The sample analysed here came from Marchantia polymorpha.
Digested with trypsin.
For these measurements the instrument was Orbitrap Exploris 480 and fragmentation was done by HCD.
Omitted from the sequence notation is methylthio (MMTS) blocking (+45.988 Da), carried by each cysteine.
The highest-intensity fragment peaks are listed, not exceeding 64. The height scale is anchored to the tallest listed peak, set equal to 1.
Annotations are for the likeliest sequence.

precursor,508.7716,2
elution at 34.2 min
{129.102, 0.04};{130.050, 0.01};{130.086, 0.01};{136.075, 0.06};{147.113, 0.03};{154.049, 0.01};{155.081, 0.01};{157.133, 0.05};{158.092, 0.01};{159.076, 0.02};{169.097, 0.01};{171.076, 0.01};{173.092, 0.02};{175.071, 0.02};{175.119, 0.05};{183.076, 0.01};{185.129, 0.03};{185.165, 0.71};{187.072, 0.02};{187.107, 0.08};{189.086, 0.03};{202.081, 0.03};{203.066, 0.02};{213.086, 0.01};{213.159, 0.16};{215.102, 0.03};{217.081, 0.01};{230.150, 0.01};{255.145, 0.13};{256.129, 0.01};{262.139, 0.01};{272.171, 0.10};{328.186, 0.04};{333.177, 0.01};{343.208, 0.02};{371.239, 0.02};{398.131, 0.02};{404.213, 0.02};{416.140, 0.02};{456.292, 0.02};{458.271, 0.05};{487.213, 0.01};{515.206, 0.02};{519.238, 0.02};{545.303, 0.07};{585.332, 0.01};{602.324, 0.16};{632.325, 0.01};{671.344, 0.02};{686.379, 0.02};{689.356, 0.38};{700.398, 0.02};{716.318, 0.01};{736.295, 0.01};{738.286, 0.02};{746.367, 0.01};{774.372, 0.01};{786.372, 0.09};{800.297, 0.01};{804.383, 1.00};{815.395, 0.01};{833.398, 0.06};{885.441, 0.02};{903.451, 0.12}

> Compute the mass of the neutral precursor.
Neutral mass = 2 × (m/z − 1.00728) = 1015.529 Da.

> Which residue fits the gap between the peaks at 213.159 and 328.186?
They sit 115.027 apart, and that matches aspartate (D) (residue mass 115.027).

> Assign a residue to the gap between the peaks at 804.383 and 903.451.
A difference of 99.068 is observed; it matches valine (V), residue mass 99.068.

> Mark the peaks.
  158.092 y(1)-NH3
  169.097 SV-H2O internal
  175.071 SS internal
  175.119 y(1)
  185.165 a(2)
  187.107 SV internal
  203.066 DS internal
  213.159 b(2)
  215.102 VD internal
  255.145 y(2)-NH3
  272.171 y(2)
  328.186 b(3)
  371.239 y(3)
  458.271 y(4)
  545.303 y(5)
  602.324 y(6)
  671.344 y(7)-H2O
  689.356 y(7)
  786.372 y(8)-H2O
  804.383 y(8)
  885.441 y(9)-H2O
  903.451 y(9)

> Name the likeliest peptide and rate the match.
LVDSGSSVPR
Certainty: high, 99%
Likely also present: IASNLDAADK [z=2] - y(1) 147.113, b(2) 185.129, y(2) 262.139, y(3) 333.177, y(4) 404.213, y(5) 519.238, y(6) 632.325, y(7) 746.367, y(8) 833.398